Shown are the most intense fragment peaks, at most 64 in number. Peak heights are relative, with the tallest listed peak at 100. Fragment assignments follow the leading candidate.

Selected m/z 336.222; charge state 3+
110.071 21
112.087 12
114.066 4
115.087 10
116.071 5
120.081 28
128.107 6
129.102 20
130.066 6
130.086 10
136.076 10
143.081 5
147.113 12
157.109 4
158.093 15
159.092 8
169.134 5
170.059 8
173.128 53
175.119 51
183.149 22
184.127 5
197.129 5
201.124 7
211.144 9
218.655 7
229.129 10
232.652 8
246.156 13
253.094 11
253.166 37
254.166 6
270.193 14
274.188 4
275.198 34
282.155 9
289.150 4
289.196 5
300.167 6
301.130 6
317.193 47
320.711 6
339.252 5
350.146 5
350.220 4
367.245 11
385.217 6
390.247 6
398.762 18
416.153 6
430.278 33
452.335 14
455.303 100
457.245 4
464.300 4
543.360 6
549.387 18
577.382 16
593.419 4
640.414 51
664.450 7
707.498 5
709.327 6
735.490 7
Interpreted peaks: 175.119 = y1 +R; 246.156 = y2 +A; 317.193 = y3 +A; 430.278 = y4 +L; 543.360 = y5 +I; 640.414 = y6 +P; 320.711 = y6²⁺; 398.762 = y7²⁺ +R; 455.303 = y8²⁺ +L; 211.144 = b2 +PL; 367.245 = b3 +R; 184.127 = b3²⁺; 464.300 = b4 +P; 232.652 = b4²⁺; 577.382 = b5 +I; 289.196 = b5²⁺; 157.109 = y1-H2O; 158.093 = y1-NH3; 229.129 = y2-NH3; 300.167 = y3-NH3; 390.247 = y7-NH3²⁺; 350.220 = b3-NH3; 183.149 = a2; 339.252 = a3; 549.387 = a5; 115.087 = int. AA-CO; 143.081 = int. AA; 270.193 = int. LR; 112.087 = Imm-R-NH3
Suggested sequence: PLRPILAAR - very strong
Modifications: none
Calculated mass: 1005.6447 Da
Explained intensity: 57%
Bonds covered: 8 of 8
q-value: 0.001
Neutral mass: 1005.644 Da
Residues the ladder does not order: none

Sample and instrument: The sample under study is from Homo sapiens. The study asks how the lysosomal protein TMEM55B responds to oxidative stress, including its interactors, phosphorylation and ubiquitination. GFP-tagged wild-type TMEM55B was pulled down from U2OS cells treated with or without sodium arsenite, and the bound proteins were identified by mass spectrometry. Conditions of this sample: strain: U2OS; material: cells; genotype: TMEM55B wild type-GFP expression (adenovirus); treatment: sodium arsenite; dose: 300 µM; time: 2 h; extract: GFP pull-down, gel band, chymotrypsin digest. The fragmentation method was HCD, and the measurements were made on Orbitrap Fusion Lumos.